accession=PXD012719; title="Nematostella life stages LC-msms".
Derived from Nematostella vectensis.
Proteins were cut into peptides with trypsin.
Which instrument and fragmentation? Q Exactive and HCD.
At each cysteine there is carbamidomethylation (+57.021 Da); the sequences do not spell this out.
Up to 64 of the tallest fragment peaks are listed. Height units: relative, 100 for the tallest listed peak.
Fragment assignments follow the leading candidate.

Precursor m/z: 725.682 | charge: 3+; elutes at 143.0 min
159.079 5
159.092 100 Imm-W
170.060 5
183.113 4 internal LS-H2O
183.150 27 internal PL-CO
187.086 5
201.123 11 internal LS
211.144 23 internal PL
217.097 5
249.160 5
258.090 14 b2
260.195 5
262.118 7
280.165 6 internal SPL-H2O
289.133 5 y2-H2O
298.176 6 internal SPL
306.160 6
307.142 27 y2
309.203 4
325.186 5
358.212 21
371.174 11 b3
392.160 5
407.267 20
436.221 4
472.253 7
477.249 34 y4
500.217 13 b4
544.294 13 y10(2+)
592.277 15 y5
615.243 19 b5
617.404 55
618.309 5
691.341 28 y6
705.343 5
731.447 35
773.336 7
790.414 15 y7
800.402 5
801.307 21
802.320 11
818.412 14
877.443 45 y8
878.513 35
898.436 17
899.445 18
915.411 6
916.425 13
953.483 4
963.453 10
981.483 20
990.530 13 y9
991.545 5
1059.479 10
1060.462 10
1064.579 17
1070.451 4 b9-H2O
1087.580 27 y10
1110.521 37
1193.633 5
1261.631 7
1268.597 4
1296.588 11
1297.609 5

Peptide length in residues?
Residues: 19.

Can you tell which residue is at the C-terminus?
Lysine, written K.

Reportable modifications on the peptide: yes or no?
No.

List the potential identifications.
1. PCIEDWLSSPLSVVDGICK, probability 90%

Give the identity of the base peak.
mz=159.092; ion=Imm-W; description=the immonium ion of tryptophan